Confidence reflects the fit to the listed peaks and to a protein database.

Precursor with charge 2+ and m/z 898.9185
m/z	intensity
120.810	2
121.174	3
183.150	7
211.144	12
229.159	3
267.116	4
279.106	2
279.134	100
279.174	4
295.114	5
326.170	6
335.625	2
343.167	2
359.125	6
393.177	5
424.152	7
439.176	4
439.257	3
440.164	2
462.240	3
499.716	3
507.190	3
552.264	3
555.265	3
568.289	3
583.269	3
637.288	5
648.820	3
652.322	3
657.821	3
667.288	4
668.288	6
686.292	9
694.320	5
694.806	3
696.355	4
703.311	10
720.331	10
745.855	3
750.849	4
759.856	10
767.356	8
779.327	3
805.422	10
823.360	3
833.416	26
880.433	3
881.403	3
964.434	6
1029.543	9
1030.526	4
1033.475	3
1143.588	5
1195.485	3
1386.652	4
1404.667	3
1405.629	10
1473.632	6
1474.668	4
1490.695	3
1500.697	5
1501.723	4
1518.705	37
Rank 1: LPIDEQHPVGGC[Carbamidomethyl]TNPY
Est. probability: 99%
Chemical formula: C78H117N21O26S
Monoisotopic mass: 1795.8199 Da
Error: +1.4 ppm
Explained intensity: 63%
Bond coverage: 10 of 15
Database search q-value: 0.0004
Source protein: UDP-glucose 4-epimerase (gale, F1Q5H4)
Location: 142-157
Species: Danio rerio
Neutral mass: 1795.822 Da
What each peak is:
279.13: y_2
393.18: y_3
964.43: y_9
1473.63: y_13
211.14: b_2
439.26: b_4
568.29: b_5
696.36: b_6
833.42: b_7
1029.54: b_9
1143.59: b_11
1404.67: b_13
1518.71: b_14
759.86: b_14^2+
1386.65: b_13-18
694.32: b_13-17^2+
1500.70: b_14-18
750.85: b_14-18^2+
183.15: a_2
805.42: a_7
326.17: internal PID
720.33: internal PIDEQH

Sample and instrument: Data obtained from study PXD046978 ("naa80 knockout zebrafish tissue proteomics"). Species of origin: Danio rerio. The sample: material: gut; genotype: wild type. Digestion protease: trypsin. Spectra from Orbitrap Exploris 480, fragmentation method HCD.